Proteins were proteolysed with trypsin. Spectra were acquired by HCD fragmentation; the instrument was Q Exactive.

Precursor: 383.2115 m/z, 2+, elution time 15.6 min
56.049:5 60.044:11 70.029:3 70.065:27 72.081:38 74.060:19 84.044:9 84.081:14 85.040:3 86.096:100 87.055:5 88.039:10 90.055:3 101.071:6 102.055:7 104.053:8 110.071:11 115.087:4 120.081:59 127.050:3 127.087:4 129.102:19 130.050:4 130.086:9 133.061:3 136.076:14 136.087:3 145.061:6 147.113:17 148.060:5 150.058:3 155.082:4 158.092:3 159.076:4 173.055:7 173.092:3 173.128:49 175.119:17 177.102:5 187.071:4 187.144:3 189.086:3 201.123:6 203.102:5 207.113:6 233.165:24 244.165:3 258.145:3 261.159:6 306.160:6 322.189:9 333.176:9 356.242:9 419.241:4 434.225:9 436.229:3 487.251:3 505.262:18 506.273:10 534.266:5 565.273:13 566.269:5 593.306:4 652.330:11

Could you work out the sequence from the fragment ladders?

At charge 2+, a precursor m/z of 383.2115 gives a neutral mass of 764.408 Da.

y series, reading in from the C-terminus, initial value water plus a proton (19.018):
y1 147.113: +128.095 = K
y? 333.176: +186.063 = a gap that could be W, or A + D, or E + G
y? 434.225: +101.049 = T
y? 505.262: +71.037 = A
y? 652.330: +147.068 = F
Remainder from the last y ion to MH+: 113.09 = L/I

From these steps alone: LFAT<186.063>K. I and L are not distinguished.

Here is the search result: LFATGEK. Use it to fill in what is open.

Gap 186.063 -> GE (186.064)
The peptide's calculated mass is 764.407 Da.

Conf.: 0.99
Identified fragments: 86.10 is L/I immonium; 120.08 is F immonium; 233.17 is a(2); 129.10 is y(1)-H2O; 74.06 is T immonium; 505.26 is y(5); 147.11 is y(1); 84.08 is K-NH3 immonium; 652.33 is y(6); 333.18 is y(3); 84.04 is E-H2O immonium; 434.23 is y(4); 130.09 is y(1)-NH3; 102.06 is E immonium; 261.16 is b(2); 258.15 is y(2)-H2O; 487.25 is y(5)-H2O